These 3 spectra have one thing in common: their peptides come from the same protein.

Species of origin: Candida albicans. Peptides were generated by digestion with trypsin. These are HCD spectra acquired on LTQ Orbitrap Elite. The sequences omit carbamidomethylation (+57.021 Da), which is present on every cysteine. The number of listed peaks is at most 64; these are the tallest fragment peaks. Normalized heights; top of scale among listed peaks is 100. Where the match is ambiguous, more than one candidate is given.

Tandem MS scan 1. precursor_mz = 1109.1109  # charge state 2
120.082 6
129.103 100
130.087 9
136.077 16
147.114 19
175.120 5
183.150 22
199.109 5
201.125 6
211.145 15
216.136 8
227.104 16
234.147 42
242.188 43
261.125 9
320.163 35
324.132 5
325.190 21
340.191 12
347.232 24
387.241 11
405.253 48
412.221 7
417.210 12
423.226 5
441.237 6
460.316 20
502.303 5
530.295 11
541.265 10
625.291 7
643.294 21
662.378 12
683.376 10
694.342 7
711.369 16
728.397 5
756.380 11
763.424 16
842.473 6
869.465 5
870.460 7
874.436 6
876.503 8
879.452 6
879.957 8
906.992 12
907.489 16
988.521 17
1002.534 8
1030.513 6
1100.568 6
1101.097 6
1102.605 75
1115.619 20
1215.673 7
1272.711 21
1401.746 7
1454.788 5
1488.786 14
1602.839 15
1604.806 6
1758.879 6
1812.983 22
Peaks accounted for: 129.10 = y1-H2O | 130.09 = y1-NH3 | 136.08 = imm(Y) | 147.11 = y1 | 183.15 = internal PI-CO | 199.11 = internal PE-CO | 201.13 = internal IS | 211.15 = internal PI | 216.14 = y2-H2O | 227.10 = internal PE | 234.15 = y2 | 242.19 = b2 | 261.13 = internal YP | 325.19 = internal PIN | 340.19 = internal LPE | 347.23 = y3 | 387.24 = b3-H2O | 405.25 = b3 | 412.22 = internal PINS | 441.24 = internal PELT | 460.32 = y4 | 502.30 = b4 | 541.27 = internal PINSE | 643.29 = internal PELTSD | 662.38 = y6 | 763.42 = y7 | 870.46 = b16-H2O^2 | 876.50 = y8 | 879.45 = b16^2 | 879.96 = b16^2 iso1 | 906.99 = y17^2 | 907.49 = y17^2 iso1 | 988.52 = y18^2 | 1002.53 = b9 | 1102.61 = y10 | 1115.62 = b10 | 1272.71 = y12 | 1401.75 = y13 | 1454.79 = b13 | 1488.79 = y14 | 1602.84 = y15 | 1812.98 = y17
Proposed peptide: IKYPINSEGLPELTSDIISK (0.99)

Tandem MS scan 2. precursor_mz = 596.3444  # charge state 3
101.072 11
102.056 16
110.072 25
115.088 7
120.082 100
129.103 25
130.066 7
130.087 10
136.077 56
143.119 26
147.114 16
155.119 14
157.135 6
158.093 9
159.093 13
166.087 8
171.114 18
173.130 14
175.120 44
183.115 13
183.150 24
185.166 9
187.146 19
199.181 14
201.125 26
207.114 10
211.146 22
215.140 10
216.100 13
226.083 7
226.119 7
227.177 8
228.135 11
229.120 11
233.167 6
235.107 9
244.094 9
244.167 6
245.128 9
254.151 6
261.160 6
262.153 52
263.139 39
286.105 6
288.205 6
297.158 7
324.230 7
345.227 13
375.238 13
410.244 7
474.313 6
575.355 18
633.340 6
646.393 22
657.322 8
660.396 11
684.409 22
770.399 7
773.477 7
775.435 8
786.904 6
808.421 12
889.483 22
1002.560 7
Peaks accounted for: 102.06 = imm(E) | 120.08 = imm(F) | 158.09 = y1-NH3 | 175.12 = y1 | 207.11 = a2 | 228.14 = internal VGA | 235.11 = b2 | 245.13 = y2-NH3 | 262.15 = y2 | 324.23 = internal LPL | 375.24 = y3 | 474.31 = y4 | 575.36 = y5 | 646.39 = y6 | 775.44 = y7 | 889.48 = y8 | 1002.56 = y9
Proposed peptide: FSVGALPLINEATVISR (0.99)

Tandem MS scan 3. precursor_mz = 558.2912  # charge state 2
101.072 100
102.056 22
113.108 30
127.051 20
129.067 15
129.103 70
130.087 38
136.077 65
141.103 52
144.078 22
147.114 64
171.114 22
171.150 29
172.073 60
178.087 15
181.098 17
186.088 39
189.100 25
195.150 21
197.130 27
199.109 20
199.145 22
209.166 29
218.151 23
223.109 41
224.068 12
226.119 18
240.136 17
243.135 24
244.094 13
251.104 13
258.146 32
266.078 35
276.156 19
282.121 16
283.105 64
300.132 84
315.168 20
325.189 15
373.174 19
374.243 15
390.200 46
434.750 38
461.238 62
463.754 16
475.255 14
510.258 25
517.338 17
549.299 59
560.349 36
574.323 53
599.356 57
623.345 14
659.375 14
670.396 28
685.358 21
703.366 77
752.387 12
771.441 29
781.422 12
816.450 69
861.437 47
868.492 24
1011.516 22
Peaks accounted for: 101.07 = imm(Q) | 102.06 = imm(E) | 129.10 = y1-H2O | 130.09 = y1-NH3 | 144.08 = a2 | 147.11 = y1 | 172.07 = b2 | 258.15 = y2-H2O | 276.16 = y2 | 282.12 = b3-H2O | 283.11 = b3-NH3 | 300.13 = b3 | 373.17 = y3-NH3 | 390.20 = y3 | 461.24 = y4 | 463.75 = y8-H2O^2 | 574.32 = y5 | 685.36 = y6-H2O | 703.37 = y6 | 816.45 = y7
Proposed peptide: NGQIELANEK (0.99)

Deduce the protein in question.
Protein channel (TOM70, Q59LZ5).

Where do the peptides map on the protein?
IKYPINSEGLPELTSDIISK (110-129), NGQIELANEK (460-469), FSVGALPLINEATVISR (517-533).

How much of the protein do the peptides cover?
Coverage 7% (47/629 residues).